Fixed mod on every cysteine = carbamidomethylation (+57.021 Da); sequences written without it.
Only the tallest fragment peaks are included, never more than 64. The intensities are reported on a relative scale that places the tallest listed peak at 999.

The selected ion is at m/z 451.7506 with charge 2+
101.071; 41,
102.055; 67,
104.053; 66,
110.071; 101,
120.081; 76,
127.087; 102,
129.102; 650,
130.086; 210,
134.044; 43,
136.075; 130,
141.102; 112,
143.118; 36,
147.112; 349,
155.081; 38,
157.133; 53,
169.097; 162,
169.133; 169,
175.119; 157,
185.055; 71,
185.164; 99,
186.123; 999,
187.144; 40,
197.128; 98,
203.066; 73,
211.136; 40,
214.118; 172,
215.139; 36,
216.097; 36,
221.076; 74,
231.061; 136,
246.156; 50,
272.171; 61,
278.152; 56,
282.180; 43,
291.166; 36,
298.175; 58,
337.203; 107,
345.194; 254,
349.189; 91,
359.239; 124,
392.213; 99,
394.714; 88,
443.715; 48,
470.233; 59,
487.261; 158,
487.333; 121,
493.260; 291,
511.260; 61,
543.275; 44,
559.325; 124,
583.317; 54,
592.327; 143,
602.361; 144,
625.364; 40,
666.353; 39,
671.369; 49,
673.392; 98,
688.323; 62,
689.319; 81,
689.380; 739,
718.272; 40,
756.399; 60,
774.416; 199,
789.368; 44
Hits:
1. NVPVTTGSK (confidence 99%)
Mods: none | Calculated monoisotopic mass: 901.4869 Da | Matched intensity: 53% | Backbone bonds with an ion: 6 of 8 | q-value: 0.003 | Source protein: Prohibitin (LOC116295634, A0A6P8HVK6) | Precursor neutral mass: 901.487 Da | Residues the ladder does not order: N1-V2, G7-S8
Fragment assignments:
* 186.123 = a2
* 689.380 = y7
* 129.102 = y1-18
* 147.112 = y1
* 493.260 = y5
* 345.194 = y7^2
* 130.086 = y1-17
* 214.118 = b2
* 169.133 = int(VP-28)
* 592.327 = y6
* 392.213 = y4
* 197.128 = int(VP)
* 298.175 = int(PVT)
* 671.369 = y7-18
* 543.275 = int(PVTTGS)
* 291.166 = y3
Probable co-eluting peptide: KTNPIAMK, 2+, precursor 451.76. Ions: y2 278.152, y3 349.189, y5 559.325, b6 625.364, y7 774.416

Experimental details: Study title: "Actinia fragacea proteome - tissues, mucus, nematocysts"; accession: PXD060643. The sample material stems from Actinia fragacea. Conditions of this sample: material: nematocysts; extract: SDT buffer protein extract, trypsin digest. The proteins were cleaved with trypsin. Data acquired on Q Exactive HF.